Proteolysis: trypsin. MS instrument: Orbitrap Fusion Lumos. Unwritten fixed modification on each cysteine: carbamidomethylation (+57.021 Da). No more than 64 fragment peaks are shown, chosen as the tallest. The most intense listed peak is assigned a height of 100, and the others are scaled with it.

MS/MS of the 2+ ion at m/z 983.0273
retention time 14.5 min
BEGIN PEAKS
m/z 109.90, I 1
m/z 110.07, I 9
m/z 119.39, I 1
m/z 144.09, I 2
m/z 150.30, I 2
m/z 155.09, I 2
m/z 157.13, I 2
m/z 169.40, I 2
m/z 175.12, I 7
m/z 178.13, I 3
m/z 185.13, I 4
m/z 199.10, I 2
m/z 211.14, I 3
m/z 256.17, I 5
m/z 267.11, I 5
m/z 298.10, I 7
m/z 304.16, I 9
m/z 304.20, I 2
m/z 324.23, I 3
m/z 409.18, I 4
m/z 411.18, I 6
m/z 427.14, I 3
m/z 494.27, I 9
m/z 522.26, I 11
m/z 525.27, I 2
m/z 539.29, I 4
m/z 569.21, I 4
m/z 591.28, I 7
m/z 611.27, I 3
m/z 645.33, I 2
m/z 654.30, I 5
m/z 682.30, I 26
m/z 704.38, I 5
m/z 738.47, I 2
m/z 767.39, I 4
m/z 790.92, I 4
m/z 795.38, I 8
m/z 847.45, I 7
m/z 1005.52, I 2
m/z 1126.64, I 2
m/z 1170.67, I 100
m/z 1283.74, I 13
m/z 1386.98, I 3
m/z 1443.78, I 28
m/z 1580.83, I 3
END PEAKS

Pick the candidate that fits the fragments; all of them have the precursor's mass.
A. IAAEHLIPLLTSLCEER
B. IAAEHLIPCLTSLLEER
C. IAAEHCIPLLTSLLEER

Option C. Matching the b and y ions to the spectrum gives 8 for A, 10 for B and 14 for C.

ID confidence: very strong, 99%
Peak assignments: 175.12: y1 | 304.16: y2 | 847.45: y7 | 1170.67: y10 | 1283.74: y11 | 1443.78: y12 | 1580.83: y13 | 790.92: y13^2+ | 185.13: b2 | 256.17: b3 | 522.26: b5 | 682.30: b6 | 795.38: b7 | 1005.52: b9 | 157.13: a2 | 494.27: a5 | 654.30: a6 | 211.14: int IP | 267.11: int EH | 298.10: int HC | 324.23: int IPL | 409.18: int AAEH | 411.18: int HCI | 427.14: int EHC | 110.07: Imm-H